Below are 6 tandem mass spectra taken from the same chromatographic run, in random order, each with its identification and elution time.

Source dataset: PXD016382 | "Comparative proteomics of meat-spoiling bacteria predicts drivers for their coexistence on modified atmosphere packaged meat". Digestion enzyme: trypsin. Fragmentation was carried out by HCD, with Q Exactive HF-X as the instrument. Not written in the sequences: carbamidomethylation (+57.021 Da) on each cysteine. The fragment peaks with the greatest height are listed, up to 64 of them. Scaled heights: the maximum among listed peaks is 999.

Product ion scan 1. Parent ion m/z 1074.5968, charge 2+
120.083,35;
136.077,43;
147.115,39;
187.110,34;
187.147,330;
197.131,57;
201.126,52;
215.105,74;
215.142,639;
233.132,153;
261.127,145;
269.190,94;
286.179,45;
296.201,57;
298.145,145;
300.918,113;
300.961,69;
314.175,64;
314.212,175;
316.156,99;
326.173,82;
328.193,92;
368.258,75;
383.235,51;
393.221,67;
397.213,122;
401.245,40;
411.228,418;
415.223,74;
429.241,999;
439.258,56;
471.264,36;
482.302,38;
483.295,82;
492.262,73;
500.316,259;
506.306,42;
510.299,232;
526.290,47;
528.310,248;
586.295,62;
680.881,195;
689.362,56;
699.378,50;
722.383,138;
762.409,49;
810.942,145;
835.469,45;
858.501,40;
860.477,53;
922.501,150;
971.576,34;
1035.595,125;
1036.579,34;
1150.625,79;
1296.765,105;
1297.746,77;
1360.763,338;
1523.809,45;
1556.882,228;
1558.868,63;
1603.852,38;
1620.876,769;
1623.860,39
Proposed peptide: TLVDVPYPLDISISEIM(ox)VK
Confidence: 0.99
Interpreted peaks:
- y1 +K, 147.115
- y3 +M(ox)V, 393.221
- y4 +I, 506.306
- y6 +SE, 722.383
- y7 +I, 835.469
- y8 +S, 922.501
- y9 +I, 1035.595
- y10 +D, 1150.625
- y12 +PL, 1360.763
- y12²⁺, 680.881
- y13 +Y, 1523.809
- y13²⁺, 762.409
- y14 +P, 1620.876
- y14²⁺, 810.942
- y15²⁺ +V, 860.477
- b2 +TL, 215.142
- b3 +V, 314.212
- b4 +D, 429.241
- b5 +V, 528.310
- y8-CH4SO, 858.501
- y12-CH4SO, 1296.765
- y14-CH4SO, 1556.882
- y14-NH3, 1603.852
- b2-H2O, 197.131
- b3-H2O, 296.201
- b4-H2O, 411.228
- b5-H2O, 510.299
- a2, 187.147
- a4, 401.245
- a5, 500.316
- int. VD-CO, 187.110
- int. IS, 201.126
- int. VD, 215.105
- int. PY-CO, 233.132
- int. PY, 261.127
- int. DIS-H2O, 298.145
- int. VDV, 314.175
- int. DIS, 316.156
- int. PLD, 326.173
- int. LVD, 328.193
- int. PLDI, 439.258
- int. PYPL, 471.264
- int. PLDIS, 526.290
- int. PYPLD, 586.295
- int. PYPLDI, 699.378
- imm Y, 136.077
Eluted at 65.3 min

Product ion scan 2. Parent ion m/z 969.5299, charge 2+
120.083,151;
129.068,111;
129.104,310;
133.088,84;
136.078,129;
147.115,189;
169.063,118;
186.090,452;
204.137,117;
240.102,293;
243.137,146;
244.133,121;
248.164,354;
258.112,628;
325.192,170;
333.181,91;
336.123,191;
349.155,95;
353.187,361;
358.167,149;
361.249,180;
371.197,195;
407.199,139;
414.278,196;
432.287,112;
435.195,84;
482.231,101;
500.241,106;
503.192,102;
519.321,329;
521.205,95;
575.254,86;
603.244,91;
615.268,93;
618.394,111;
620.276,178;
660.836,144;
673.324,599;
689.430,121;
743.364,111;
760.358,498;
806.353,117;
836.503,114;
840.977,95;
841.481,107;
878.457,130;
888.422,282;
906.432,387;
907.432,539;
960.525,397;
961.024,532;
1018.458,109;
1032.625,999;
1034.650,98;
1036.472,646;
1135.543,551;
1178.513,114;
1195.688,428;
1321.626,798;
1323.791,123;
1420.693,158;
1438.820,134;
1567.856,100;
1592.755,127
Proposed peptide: EQIEDKYPVFAVSALTK
Confidence: 0.99
Interpreted peaks:
- y1 +K, 147.115
- y2 +T, 248.164
- y3 +L, 361.249
- y4 +A, 432.287
- y5 +S, 519.321
- y6 +V, 618.394
- y7 +A, 689.430
- y8 +F, 836.503
- y10 +PV, 1032.625
- y11 +Y, 1195.688
- y12 +K, 1323.791
- y13 +D, 1438.820
- y14 +E, 1567.856
- y15²⁺ +I, 840.977
- b2 +EQ, 258.112
- b3 +I, 371.197
- b4 +E, 500.241
- b5 +D, 615.268
- b6 +K, 743.364
- b7 +Y, 906.432
- b11²⁺, 660.836
- y1-H2O, 129.104
- y4-H2O, 414.278
- b2-H2O, 240.102
- b3-H2O, 353.187
- b4-H2O, 482.231
- b7-H2O, 888.422
- precursor-H2O²⁺, 960.525
- precursor-NH3²⁺, 961.024
- int. IE, 243.137
- int. DK, 244.133
- int. IED, 358.167
- int. DKY, 407.199
- imm F, 120.083
- imm Y, 136.078
- y15²⁺ iso1, 841.481
Eluted at 53.7 min

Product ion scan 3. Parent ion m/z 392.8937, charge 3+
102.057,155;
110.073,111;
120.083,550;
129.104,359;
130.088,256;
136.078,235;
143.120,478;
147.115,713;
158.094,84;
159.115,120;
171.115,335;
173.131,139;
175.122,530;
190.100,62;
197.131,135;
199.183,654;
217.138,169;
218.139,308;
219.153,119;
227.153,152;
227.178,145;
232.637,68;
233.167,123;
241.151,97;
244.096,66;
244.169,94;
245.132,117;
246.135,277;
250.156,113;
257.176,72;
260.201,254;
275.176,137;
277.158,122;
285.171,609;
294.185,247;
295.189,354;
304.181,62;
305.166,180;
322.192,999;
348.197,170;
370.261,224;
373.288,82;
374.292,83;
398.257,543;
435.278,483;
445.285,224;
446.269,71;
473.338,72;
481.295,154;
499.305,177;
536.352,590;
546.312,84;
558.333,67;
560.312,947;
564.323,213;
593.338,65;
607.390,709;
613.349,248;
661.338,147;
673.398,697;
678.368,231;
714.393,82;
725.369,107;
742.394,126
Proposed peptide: RQLTNELFR
Confidence: 0.99
Interpreted peaks:
- y1 +R, 175.122
- y2 +F, 322.192
- y3 +L, 435.278
- y3²⁺, 218.139
- y4 +E, 564.323
- y5 +N, 678.368
- b2 +RQ, 285.171
- b3 +L, 398.257
- b4 +T, 499.305
- b4²⁺, 250.156
- b5 +N, 613.349
- b6 +E, 742.394
- y1-NH3, 158.094
- y2-H2O, 304.181
- y2-NH3, 305.166
- y4-H2O, 546.312
- y5-NH3, 661.338
- b4-H2O, 481.295
- b4-H2O²⁺, 241.151
- b6-NH3, 725.369
- a2, 257.176
- a3, 370.261
- imm E, 102.057
- imm F, 120.083
Eluted at 39.7 min

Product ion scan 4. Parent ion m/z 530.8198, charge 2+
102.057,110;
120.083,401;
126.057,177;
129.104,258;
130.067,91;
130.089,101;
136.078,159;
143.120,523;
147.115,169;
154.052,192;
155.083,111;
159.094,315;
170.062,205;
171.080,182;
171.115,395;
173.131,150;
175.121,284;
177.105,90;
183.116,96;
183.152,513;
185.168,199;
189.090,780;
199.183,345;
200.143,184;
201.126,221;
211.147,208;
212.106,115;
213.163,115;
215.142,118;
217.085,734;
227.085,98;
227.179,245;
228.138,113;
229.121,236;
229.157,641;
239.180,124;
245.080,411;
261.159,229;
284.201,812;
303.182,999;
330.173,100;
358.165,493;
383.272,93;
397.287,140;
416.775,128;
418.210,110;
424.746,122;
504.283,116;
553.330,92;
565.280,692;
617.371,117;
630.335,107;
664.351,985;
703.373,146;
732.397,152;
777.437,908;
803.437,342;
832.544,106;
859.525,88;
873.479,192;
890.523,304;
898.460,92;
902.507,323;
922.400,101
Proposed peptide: GIILVFDQR
Confidence: 0.99
Interpreted peaks:
- y1 +R, 175.121
- y2 +Q, 303.182
- y3 +D, 418.210
- y4 +F, 565.280
- y5 +V, 664.351
- y6 +L, 777.437
- y7 +I, 890.523
- b2 +GI, 171.115
- b3 +I, 284.201
- b4 +L, 397.287
- a2, 143.120
- imm F, 120.083
Looks chimeric with: SEIDEIVADLKDNK, 3+, precursor 530.28. Ions: y1 147.115, b2 217.085, y2 261.159, b3 330.173, y4 504.283, y5 617.371, y6 732.397, y7 803.437, y8 902.507
Eluted at 54.9 min

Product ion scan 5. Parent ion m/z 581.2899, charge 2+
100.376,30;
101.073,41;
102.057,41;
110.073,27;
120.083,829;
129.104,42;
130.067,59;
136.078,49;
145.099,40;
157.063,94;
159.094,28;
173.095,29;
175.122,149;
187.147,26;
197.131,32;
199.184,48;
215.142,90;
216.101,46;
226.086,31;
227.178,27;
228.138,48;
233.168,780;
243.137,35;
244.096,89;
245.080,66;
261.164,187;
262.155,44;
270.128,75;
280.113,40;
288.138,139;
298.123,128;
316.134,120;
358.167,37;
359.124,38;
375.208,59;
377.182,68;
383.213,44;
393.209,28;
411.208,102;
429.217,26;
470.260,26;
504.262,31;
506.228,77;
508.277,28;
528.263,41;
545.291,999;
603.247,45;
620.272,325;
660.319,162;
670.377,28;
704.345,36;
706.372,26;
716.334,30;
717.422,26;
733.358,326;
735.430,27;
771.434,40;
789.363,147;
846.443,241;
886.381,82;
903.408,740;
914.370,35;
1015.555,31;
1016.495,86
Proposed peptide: EWLLNESDR
Confidence: 0.99
Interpreted peaks:
- y1 +R, 175.122
- y3 +SD, 377.182
- y4 +E, 506.228
- y5 +N, 620.272
- y6 +L, 733.358
- y7 +L, 846.443
- b2 +EW, 316.134
- b3 +L, 429.217
- y5-NH3, 603.247
- y6-NH3, 716.334
- b2-H2O, 298.123
- b3-H2O, 411.208
- a1, 102.057
- a2, 288.138
- imm W, 159.094
Looks chimeric with: FLNEDPWSR, 2+, precursor 582.29. Ions: b2 261.164, y2 262.155, b3 375.208, y4 545.291, y5 660.319, y6 789.363, y7 903.408, y8 1016.495
Eluted at 46.8 min

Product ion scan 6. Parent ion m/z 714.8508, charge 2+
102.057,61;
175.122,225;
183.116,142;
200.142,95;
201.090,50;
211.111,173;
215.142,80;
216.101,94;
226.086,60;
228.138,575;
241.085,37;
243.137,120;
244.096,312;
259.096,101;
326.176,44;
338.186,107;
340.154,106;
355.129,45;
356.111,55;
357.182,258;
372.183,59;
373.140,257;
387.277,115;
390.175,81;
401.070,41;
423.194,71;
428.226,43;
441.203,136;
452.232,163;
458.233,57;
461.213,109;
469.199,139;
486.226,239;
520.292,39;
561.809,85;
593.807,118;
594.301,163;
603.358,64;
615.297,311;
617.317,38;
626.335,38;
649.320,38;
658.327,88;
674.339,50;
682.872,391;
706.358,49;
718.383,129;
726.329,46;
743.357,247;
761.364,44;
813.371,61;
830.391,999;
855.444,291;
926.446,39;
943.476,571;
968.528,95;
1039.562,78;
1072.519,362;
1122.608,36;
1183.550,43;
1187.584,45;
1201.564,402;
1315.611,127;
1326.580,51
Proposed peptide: INEELSQYNYR
Confidence: 0.99
Interpreted peaks:
- y1 +R, 175.122
- y2 +Y, 338.186
- y3 +N, 452.232
- y4 +Y, 615.297
- y5 +Q, 743.357
- y5²⁺, 372.183
- y6 +S, 830.391
- y7 +L, 943.476
- y8 +E, 1072.519
- y9 +E, 1201.564
- y10 +N, 1315.611
- b2 +IN, 228.138
- b3 +E, 357.182
- b4 +E, 486.226
- y5-NH3, 726.329
- y6-NH3, 813.371
- y7-NH3, 926.446
- y9-H2O, 1183.550
- b2-NH3, 211.111
- b3-NH3, 340.154
- b4-NH3, 469.199
- a2, 200.142
- a4, 458.233
- int. SQ, 216.101
- int. NE-H2O, 226.086
- int. EE-H2O, 241.085
- int. NE, 244.096
- int. EE, 259.096
- int. NEE-H2O, 355.129
- int. NEE, 373.140
- imm E, 102.057
Looks chimeric with: IEM(ox)ALHDTDVLR, 2+, precursor 714.87. Ions: b2 243.137, y3 387.277, b3 390.175, b4 461.213, y5 603.358, y6 718.383, y7 855.444, y8 968.528, y9 1039.562
Eluted at 39.1 min